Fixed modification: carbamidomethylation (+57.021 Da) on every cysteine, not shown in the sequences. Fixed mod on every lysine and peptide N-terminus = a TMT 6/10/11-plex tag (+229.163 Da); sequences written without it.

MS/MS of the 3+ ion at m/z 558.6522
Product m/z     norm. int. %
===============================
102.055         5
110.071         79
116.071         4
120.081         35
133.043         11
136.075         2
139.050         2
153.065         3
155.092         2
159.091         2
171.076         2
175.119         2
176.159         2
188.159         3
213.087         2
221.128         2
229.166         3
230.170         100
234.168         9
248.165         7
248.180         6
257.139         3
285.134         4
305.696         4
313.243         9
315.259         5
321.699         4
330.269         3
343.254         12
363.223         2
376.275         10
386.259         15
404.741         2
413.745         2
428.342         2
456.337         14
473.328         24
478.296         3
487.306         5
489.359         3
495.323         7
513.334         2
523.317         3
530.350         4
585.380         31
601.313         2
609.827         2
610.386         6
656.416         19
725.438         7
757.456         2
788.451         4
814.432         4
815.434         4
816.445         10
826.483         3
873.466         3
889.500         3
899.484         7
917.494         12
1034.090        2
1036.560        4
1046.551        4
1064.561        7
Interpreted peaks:
- y1+ +P, 116.071
- y2+ +K, 473.328
- y3+ +H, 610.386
- y3++, 305.696
- y4+ +F, 757.456
- b1+ +L, 343.254
- b2+ +L, 456.337
- b3+ +E, 585.380
- b4+ +A, 656.416
- b5+ +C, 816.445
- b6+ +T, 917.494
- b7+ +F, 1064.561
- b8++ +H, 601.313
- b6-H2O+, 899.484
- b7-H2O+, 1046.551
- a1+, 315.259
- a2+, 428.342
- a5+, 788.451
- a6+, 889.500
- int FH-CO, 257.139
- int FH, 285.134
- int HK, 495.323
- imm(E), 102.055
- imm(H), 110.071
- imm(F), 120.081
- imm(C(cam)), 133.043
- whole tag, 230.170
Call: LLEACTFHKP (99%)
Modifications: only the fixed ones | Cleavages seen: 9 of 9 | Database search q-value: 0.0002 | Protein match: Serotransferrin (TF, Q29443) | Location: 695-704 | Taxon: Bos taurus | Precursor neutral mass: 1672.935 Da | Order taken from the database: none

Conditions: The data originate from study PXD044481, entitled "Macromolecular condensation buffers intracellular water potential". The sample comes from Mus musculus. Protein digestion was performed with trypsin. The spectra come from Q Exactive, and fragmentation was by HCD.